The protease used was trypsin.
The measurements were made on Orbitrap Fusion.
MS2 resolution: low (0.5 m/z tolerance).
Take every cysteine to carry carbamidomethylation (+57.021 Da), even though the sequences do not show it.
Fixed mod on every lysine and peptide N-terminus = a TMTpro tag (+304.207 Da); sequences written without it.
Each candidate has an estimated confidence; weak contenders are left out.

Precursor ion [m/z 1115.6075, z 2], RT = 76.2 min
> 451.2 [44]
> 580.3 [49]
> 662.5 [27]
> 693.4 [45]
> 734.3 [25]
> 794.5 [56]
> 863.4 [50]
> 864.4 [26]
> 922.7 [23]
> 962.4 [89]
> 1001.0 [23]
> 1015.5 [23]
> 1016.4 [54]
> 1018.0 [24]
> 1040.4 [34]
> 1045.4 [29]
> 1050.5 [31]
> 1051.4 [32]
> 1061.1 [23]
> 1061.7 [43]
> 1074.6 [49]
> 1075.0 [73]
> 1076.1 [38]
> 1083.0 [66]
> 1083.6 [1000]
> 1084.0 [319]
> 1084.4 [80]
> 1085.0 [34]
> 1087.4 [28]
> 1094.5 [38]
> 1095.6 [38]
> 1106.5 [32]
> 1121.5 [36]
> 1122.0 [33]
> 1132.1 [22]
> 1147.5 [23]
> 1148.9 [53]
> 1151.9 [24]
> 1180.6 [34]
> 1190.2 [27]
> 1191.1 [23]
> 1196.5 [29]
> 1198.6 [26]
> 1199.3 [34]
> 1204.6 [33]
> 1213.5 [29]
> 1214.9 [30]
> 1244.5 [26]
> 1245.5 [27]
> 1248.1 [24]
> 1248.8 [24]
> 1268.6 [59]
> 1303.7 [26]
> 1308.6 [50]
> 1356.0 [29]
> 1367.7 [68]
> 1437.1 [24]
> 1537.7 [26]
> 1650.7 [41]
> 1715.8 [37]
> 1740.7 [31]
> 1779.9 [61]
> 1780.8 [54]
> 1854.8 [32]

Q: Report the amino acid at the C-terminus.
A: K (lysine).

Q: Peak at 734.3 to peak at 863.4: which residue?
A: Observed difference: 129.1. Matching residue: glutamate (E). Residue mass: 129.0.

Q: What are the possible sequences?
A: {"AGGPFEVM[Oxidation]AQQTLEK": "very high"}

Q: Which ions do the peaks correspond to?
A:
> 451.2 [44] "y1"
> 580.3 [49] "y2"
> 662.5 [27] "?"
> 693.4 [45] "y3"
> 734.3 [25] "b5"
> 794.5 [56] "y4"
> 863.4 [50] "b6"
> 864.4 [26] "b6 isotope"
> 922.7 [23] "?"
> 962.4 [89] "b7"
> 1001.0 [23] "?"
> 1015.5 [23] "?"
> 1016.4 [54] "?"
> 1018.0 [24] "?"
> 1040.4 [34] "?"
> 1045.4 [29] "?"
> 1050.5 [31] "y6"
> 1051.4 [32] "?"
> 1061.1 [23] "?"
> 1061.7 [43] "?"
> 1074.6 [49] "?"
> 1075.0 [73] "?"
> 1076.1 [38] "?"
> 1083.0 [66] "?"
> 1083.6 [1000] "?"
> 1084.0 [319] "?"
> 1084.4 [80] "?"
> 1085.0 [34] "?"
> 1087.4 [28] "?"
> 1094.5 [38] "?"
> 1095.6 [38] "?"
> 1106.5 [32] "?"
> 1121.5 [36] "y7"
> 1122.0 [33] "?"
> 1132.1 [22] "?"
> 1147.5 [23] "?"
> 1148.9 [53] "?"
> 1151.9 [24] "?"
> 1180.6 [34] "b9"
> 1190.2 [27] "?"
> 1191.1 [23] "?"
> 1196.5 [29] "?"
> 1198.6 [26] "?"
> 1199.3 [34] "?"
> 1204.6 [33] "?"
> 1213.5 [29] "?"
> 1214.9 [30] "?"
> 1244.5 [26] "?"
> 1245.5 [27] "?"
> 1248.1 [24] "?"
> 1248.8 [24] "?"
> 1268.6 [59] "y8"
> 1303.7 [26] "?"
> 1308.6 [50] "b10"
> 1356.0 [29] "?"
> 1367.7 [68] "y9"
> 1437.1 [24] "?"
> 1537.7 [26] "b12"
> 1650.7 [41] "b13"
> 1715.8 [37] "?"
> 1740.7 [31] "?"
> 1779.9 [61] "?"
> 1780.8 [54] "?"
> 1854.8 [32] "y14"

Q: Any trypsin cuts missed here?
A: Missed cleavages: none.

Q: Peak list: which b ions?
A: b5, b6, b7, b9, b10, b12 and b13.